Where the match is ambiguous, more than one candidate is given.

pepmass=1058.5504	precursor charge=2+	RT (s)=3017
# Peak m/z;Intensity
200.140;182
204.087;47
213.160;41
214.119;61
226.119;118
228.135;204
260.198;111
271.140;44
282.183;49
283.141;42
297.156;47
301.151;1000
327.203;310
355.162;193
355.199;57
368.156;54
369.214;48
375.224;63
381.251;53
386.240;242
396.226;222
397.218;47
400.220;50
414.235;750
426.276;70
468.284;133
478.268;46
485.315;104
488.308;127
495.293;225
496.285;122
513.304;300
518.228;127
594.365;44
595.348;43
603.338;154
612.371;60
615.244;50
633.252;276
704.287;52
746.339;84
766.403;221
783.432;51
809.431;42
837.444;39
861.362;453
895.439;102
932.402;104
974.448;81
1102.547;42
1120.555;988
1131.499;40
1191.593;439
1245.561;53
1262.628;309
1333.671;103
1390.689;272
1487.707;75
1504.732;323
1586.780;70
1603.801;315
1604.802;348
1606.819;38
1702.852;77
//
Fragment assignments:
260.198 y2 +IK
375.224 y3 +D
488.308 y4 +L
603.338 y5 +D
766.403 y6 +Y
895.439 y7 +E
1120.555 y9 +PQ
1191.593 y10 +A
1262.628 y11 +A
1333.671 y12 +A
1390.689 y13 +G
1504.732 y14 +N
1603.801 y15 +V
301.151 b3 +SVN
414.235 b4 +L
513.304 b5 +V
612.371 b6 +V
783.432 b8 +NG
1102.547 y9-H2O
1487.707 y14-NH3
1586.780 y15-NH3
283.141 b3-H2O
396.226 b4-H2O
495.293 b5-H2O
594.365 b6-H2O
595.348 b6-NH3
837.444 b9-NH3
386.240 a4
200.140 int. NL-CO
213.160 int. LV
214.119 int. VN
226.119 int. PQ
228.135 int. NL
271.140 int. VNG
297.156 int. APQ
327.203 int. VNL
355.162 int. PQE
518.228 int. PQEY
633.252 int. PQEYD
746.339 int. PQEYDL
1604.802 y15 isotope
ID: SVNLVVNGAAAPQEYDLDIK (high)
Modifications: none; Calculated monoisotopic mass: 2115.0848 Da; Intensity explained: 82%; Bonds covered: 15 of 19; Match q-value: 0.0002; Species: Galleria mellonella; Neutral mass: 2115.086 Da

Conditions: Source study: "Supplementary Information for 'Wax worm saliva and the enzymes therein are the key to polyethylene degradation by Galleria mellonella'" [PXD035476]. The sample under study is from Galleria mellonella. Sample conditions: material: saliva; time: larva; medium: beeswax. Enzymatic digestion was performed using trypsin. The instrument was Q Exactive HF.